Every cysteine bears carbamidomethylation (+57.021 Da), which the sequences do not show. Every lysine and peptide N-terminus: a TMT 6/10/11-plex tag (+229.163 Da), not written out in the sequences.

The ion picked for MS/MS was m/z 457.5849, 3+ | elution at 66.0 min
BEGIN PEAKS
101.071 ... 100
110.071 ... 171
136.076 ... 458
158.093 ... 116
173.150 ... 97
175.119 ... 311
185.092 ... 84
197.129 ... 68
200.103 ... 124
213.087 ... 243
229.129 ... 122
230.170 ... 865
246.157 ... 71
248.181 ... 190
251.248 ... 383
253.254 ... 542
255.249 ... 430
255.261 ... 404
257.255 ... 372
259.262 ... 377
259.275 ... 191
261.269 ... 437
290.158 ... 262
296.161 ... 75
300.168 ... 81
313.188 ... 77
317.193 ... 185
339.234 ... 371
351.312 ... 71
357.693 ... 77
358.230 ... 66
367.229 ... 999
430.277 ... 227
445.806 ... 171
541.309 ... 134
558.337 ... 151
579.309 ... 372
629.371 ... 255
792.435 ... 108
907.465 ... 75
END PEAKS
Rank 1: HPDYAQLAAR, probability 0.99
Mods: only the fixed ones | Formula: C58[13C]4H96N17[15N]O17 | Monoisotopic mass: 1369.7305 Da | Precursor mass error: +1.7 ppm | Bond coverage: 9 of 9 | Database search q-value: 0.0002 | Neutral mass: 1369.733 Da
Annotated peaks:
BEGIN PEAKS
101.071 ... 100 (imm(Q))
110.071 ... 171 (imm(H))
136.076 ... 458 (imm(Y))
158.093 ... 116 (y1-NH3)
173.150 ... 97 (none)
175.119 ... 311 (y1)
185.092 ... 84 (internal-PD-CO)
197.129 ... 68 (none)
200.103 ... 124 (internal-AQ)
213.087 ... 243 (internal-PD)
229.129 ... 122 (y2-NH3)
230.170 ... 865 (cleaved tag)
246.157 ... 71 (y2)
248.181 ... 190 (none)
251.248 ... 383 (none)
253.254 ... 542 (none)
255.249 ... 430 (none)
255.261 ... 404 (none)
257.255 ... 372 (none)
259.262 ... 377 (none)
259.275 ... 191 (none)
261.269 ... 437 (none)
290.158 ... 262 (b3(2+))
296.161 ... 75 (none)
300.168 ... 81 (y3-NH3)
313.188 ... 77 (internal-AQL)
317.193 ... 185 (y3)
339.234 ... 371 (a1)
351.312 ... 71 (none)
357.693 ... 77 (none)
358.230 ... 66 (none)
367.229 ... 999 (b1)
430.277 ... 227 (y4)
445.806 ... 171 (none)
541.309 ... 134 (y5-NH3)
558.337 ... 151 (y5)
579.309 ... 372 (b3)
629.371 ... 255 (y6)
792.435 ... 108 (y7)
907.465 ... 75 (y8)
END PEAKS

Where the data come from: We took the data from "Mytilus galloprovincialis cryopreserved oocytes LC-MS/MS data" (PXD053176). Sample source (organism): Mytilus galloprovincialis. The sample: material: oocytes; multiplexed conditions: seawater control, DMSO 1.5 M, ethylene glycol 1.5 M, each cryoprotectant with flash freezing or monitored slow freezing; fraction: 7. The protease used was trypsin. Spectra were acquired on LTQ Orbitrap Elite.